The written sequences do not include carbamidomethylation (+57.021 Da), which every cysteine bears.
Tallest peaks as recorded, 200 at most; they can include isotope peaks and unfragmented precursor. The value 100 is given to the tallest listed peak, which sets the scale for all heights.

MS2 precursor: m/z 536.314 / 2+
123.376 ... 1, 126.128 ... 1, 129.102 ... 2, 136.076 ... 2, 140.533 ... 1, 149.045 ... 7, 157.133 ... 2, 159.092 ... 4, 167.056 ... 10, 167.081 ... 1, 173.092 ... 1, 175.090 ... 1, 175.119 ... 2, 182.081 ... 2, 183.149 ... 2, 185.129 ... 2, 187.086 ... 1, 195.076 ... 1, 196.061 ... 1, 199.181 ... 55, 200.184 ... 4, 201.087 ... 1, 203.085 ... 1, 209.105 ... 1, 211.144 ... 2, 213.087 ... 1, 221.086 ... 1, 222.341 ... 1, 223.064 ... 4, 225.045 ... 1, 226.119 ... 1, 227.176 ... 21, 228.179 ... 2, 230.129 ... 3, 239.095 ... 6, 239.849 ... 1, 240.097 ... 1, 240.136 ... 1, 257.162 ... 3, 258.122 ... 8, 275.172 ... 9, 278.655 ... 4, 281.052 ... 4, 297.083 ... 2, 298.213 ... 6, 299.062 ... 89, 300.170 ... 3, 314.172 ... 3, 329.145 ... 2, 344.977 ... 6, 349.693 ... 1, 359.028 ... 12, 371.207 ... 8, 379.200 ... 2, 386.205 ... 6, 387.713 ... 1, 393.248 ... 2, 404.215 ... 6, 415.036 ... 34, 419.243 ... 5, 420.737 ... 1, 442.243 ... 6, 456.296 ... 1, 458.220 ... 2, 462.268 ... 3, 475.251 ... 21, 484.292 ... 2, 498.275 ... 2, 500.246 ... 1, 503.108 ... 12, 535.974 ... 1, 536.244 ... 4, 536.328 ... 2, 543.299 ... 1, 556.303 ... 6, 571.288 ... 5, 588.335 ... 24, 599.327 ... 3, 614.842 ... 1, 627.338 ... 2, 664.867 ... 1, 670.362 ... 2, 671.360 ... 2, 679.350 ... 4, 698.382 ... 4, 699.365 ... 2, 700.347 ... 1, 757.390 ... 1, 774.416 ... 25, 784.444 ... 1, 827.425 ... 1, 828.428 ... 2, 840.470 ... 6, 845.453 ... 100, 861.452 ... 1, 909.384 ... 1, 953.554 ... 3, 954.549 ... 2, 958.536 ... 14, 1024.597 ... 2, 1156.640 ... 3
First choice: IIAWIAEQK
Confidence: 99%
Other possibilities: n/a
Modified residues: none
Calculated mass: 1070.6124 Da
Organism: Trichoplusia ni
Measured neutral mass: 1070.613 Da
Residues whose order the peaks leave open: Q8-K9
Annotated peaks: 275.17 y2, 404.22 y3, 475.25 y4, 588.34 y5, 774.42 y6, 387.71 y6++, 845.45 y7, 958.54 y8, 227.18 b2, 298.21 b3, 484.29 b4, 129.10 y1-H2O, 257.16 y2-H2O, 386.21 y3-H2O, 458.22 y4-NH3, 757.39 y6-NH3, 379.20 y6-NH3++, 828.43 y7-NH3, 199.18 a2, 456.30 a4, 157.13 IA-CO internal, 173.09 AE-CO internal, 185.13 IA internal, 201.09 AE internal, 230.13 AW-CO internal, 258.12 AW internal, 300.17 WI internal, 314.17 IAE internal, 329.15 AEQ internal, 371.21 IAW internal, 442.24 AWIA internal, 159.09 Imm-W, 200.18 a2 M+1, 228.18 b2 M+1

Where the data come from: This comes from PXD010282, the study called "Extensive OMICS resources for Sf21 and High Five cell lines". Organisms in this study: Spodoptera frugiperda and Trichoplusia ni. Conditions of this sample: strain: High Five; material: cells; extract: tryptic peptides, high pH reversed-phase prefractionated; method: MaxQuant Andromeda peak list, HCD FTMS. Protease: trypsin. Multiply charged fragments may be listed at their singly charged m/z, since the data were charge-deconvoluted.